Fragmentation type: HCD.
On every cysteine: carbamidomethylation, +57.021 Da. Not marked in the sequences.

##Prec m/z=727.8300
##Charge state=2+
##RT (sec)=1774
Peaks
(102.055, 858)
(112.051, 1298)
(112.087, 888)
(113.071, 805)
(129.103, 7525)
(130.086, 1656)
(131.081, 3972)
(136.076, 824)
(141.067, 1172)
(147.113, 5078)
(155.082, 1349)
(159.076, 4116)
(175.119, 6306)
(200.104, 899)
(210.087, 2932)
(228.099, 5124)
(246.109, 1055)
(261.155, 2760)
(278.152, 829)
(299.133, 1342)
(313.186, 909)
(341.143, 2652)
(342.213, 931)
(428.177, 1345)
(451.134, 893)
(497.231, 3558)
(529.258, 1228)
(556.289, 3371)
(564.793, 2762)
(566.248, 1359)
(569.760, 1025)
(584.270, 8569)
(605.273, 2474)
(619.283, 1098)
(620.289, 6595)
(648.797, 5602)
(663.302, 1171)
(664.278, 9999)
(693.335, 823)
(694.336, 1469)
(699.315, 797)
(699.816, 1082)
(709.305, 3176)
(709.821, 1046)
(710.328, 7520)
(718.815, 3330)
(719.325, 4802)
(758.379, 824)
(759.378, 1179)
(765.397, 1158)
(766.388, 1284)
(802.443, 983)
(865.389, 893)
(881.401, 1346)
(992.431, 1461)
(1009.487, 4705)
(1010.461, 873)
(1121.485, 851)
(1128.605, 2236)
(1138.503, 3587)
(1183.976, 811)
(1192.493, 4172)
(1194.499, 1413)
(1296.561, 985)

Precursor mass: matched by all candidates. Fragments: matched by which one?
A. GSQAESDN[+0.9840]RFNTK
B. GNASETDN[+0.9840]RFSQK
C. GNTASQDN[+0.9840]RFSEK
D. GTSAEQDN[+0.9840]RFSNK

The peptide is GTSAEQDN[+0.9840]RFSNK (D). The counts of b and y ions that match are 2 for A, 2 for B, 2 for C and 14 for D.

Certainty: 0.98
Peak assignments: 129.103 y1-H2O; 648.797 y11++; 228.099 b3-H2O; 147.113 y1; 719.325 prec-NH3++; 1009.487 y8; 159.076 b2; 131.081 a2; 1138.503 y9; 718.815 prec-H2O++; 261.155 y2; 605.273 y10++; 130.086 y1-NH3; 992.431 y8-NH3; 1194.499 b11; 881.401 y7; 428.177 b5-H2O; 299.133 b4-H2O; 766.388 y6; 141.067 b2-H2O; 699.816 y12++ M+1; 246.109 b3; 569.760 y9++; 1296.561 y11; 112.087 R-NH3 immonium; 102.055 E immonium; 1121.485 y9-NH3; 699.315 y12++